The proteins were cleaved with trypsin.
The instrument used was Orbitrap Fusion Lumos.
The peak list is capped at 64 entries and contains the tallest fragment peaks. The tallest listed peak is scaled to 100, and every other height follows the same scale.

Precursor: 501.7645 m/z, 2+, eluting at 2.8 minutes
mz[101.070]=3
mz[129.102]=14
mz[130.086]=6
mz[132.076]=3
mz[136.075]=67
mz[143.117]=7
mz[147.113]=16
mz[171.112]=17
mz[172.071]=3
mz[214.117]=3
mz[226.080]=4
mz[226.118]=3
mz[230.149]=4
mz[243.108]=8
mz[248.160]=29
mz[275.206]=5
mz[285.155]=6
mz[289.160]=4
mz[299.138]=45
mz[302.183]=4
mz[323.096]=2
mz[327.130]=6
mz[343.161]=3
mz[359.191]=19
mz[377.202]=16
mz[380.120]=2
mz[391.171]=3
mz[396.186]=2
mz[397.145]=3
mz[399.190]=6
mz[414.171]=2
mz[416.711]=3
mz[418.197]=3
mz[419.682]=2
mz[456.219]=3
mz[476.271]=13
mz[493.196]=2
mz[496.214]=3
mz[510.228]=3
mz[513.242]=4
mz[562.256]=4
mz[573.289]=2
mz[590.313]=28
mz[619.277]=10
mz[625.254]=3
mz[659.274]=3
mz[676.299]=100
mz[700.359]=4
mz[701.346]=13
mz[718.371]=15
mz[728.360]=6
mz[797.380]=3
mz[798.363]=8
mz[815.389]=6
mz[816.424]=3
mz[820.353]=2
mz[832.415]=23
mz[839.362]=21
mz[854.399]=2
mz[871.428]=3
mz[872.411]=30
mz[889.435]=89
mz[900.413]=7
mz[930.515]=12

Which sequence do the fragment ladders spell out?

Precursor record: m/z 501.7645 | charge 2+ | neutral mass 1001.514 Da.

y series, reading in from the C-terminus, initial value water plus a proton (19.018):
y1 147.113: +128.095 = K
y2 248.160: +101.047 = T
y3 377.202: +129.042 = E
y4 476.271: +99.069 = V
y5 590.313: +114.042 = N
y6 718.371: +128.058 = Q
y7 832.415: +114.044 = N
y8 889.435: +57.020 = G
Gap from the last y ion to MH+: 113.09 = L/I

In the b series, reading runs from the N-terminus and begins at a proton (1.007):
b2 171.112: +170.105 = possibly A + V, or G + L/I
b3 285.155: +114.043 = N

LGNQNVETK matches; calculated mass 1001.514 Da. The ladders do not distinguish L from I.

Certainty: 99%
Labelled peaks:
mz,ion
101.070,Q immonium
129.102,y1-H2O
130.086,y1-NH3
143.117,a2
147.113,y1
171.112,b2
172.071,int. GN
214.117,int. NV
230.149,y2-H2O
243.108,int. NQ
248.160,y2
285.155,b3
343.161,int. NVE
359.191,y3-H2O
377.202,y3
396.186,b4-NH3
414.171,int. GNQN
416.711,y7++
456.219,int. NQNV
476.271,y4
510.228,b5-NH3
573.289,y5-NH3
590.313,y5
700.359,y6-H2O
701.346,y6-NH3
718.371,y6
815.389,y7-NH3
832.415,y7
871.428,y8-H2O
872.411,y8-NH3
889.435,y8